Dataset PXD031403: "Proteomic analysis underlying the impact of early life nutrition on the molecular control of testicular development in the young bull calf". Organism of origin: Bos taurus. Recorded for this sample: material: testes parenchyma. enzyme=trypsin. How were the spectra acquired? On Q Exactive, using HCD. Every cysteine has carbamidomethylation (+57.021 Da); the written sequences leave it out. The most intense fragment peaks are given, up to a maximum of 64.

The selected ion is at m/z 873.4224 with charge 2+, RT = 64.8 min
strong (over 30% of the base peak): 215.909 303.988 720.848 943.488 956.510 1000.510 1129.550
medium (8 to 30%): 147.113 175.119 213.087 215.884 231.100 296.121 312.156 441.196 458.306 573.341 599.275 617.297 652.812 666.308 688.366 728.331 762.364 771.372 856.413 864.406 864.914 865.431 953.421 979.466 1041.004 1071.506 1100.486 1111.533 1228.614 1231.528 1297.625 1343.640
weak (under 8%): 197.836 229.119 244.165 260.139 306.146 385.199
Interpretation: FGTPDVEGPSADDVALR - 99%
Modified residues: none; Precursor mass error: +2.0 ppm; Matched intensity: 61%; Neutral mass: 1744.830 Da; Residues whose order the peaks leave open: F1-G2, P9-A11, V14-L16
Matched peaks:
mz,ion
175.119,y1
213.087,int. PD
229.119,int. VE
306.146,b3
312.156,int. PDV
441.196,int. PDVE
458.306,y4
573.341,y5
599.275,b6-H2O
617.297,b6
688.366,y6
720.848,y14^2
728.331,b7-H2O
762.364,y15-H2O^2
771.372,y15^2
864.406,prec-H2O^2
864.914,prec-NH3^2
943.488,y9
1000.510,y10
1111.533,y11-H2O
1129.550,y11
1228.614,y12
1343.640,y13